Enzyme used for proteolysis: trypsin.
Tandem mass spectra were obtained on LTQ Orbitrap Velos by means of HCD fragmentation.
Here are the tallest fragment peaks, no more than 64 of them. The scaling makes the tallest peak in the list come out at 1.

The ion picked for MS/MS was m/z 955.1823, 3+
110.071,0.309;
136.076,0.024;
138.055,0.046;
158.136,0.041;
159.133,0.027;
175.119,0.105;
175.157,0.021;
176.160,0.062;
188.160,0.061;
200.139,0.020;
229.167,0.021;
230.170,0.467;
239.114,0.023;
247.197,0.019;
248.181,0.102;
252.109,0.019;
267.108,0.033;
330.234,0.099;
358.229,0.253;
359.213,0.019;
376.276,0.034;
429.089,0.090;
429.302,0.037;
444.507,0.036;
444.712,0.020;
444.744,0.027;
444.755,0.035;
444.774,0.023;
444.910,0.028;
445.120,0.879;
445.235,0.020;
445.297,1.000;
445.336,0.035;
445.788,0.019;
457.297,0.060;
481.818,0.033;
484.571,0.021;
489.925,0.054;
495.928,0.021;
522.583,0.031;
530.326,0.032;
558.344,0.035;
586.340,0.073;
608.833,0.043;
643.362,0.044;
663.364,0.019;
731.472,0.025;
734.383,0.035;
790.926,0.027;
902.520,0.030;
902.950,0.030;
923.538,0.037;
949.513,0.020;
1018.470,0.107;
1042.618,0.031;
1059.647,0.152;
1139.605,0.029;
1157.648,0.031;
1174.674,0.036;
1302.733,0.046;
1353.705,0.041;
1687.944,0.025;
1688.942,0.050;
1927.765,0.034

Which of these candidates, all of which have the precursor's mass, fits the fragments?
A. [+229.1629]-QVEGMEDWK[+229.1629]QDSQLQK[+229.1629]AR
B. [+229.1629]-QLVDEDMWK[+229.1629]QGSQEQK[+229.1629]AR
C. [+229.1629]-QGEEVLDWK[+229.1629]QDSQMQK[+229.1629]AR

A; [+229.1629]-QVEGMEDWK[+229.1629]QDSQLQK[+229.1629]AR. The b and y ion matches total 14 for A, 4 for B and 3 for C.

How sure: 0.99
Marked peaks: 175.119 (y1), 230.170 (intact tag), 330.234 (a1), 358.229 (b1), 429.302 (a2), 457.297 (b2), 530.326 (y7^2+), 558.344 (a3), 586.340 (b3), 643.362 (b4), 731.472 (y4), 902.950 (b11^2+), 923.538 (y11^2+), 949.513 (precursor-NH3^3+), 1018.470 (b7), 1042.618 (y7-NH3), 1059.647 (y7), 1139.605 (y15^2+), 1157.648 (y8-NH3), 1174.674 (y8), 1302.733 (y9)